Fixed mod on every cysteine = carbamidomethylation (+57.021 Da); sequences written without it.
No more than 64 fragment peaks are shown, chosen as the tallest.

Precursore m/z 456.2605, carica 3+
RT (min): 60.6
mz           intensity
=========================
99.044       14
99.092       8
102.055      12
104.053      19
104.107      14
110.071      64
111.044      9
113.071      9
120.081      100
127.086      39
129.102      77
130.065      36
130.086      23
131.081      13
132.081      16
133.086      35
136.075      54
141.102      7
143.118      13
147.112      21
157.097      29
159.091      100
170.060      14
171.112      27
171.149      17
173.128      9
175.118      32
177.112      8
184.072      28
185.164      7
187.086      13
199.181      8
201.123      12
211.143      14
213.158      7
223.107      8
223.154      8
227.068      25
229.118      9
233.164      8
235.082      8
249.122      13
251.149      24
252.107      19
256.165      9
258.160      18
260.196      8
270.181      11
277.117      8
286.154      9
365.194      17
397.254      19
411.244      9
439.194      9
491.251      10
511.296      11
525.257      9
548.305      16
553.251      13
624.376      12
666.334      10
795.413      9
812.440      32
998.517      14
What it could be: {"LGVVWGMLNHLK": "firm"}
Calculated mass: 1365.7591 Da
Precursor mass error: +0.4 ppm
Matched intensity: 39%
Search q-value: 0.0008
Order not fixed by the main ion series: L1-G2, G6-M7
Fragment ions:
* 159.091 = imm(W)
* 129.102 = y(1)-H2O
* 110.071 = imm(H)
* 812.440 = y(7)
* 171.112 = b(2)
* 130.086 = y(1)-NH3
* 147.112 = y(1)
* 397.254 = y(3)
* 104.053 = imm(M)
* 365.194 = internal LNH
* 998.517 = y(8)
* 143.118 = a(2)
* 624.376 = y(5)
* 270.181 = b(3)
* 511.296 = y(4)
* 491.251 = y(8)-NH3^2
* 256.165 = internal GVV
* 795.413 = y(7)-NH3
* 260.196 = y(2)

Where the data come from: Protease for the digest: trypsin. The technique used to fragment the peptides was HCD.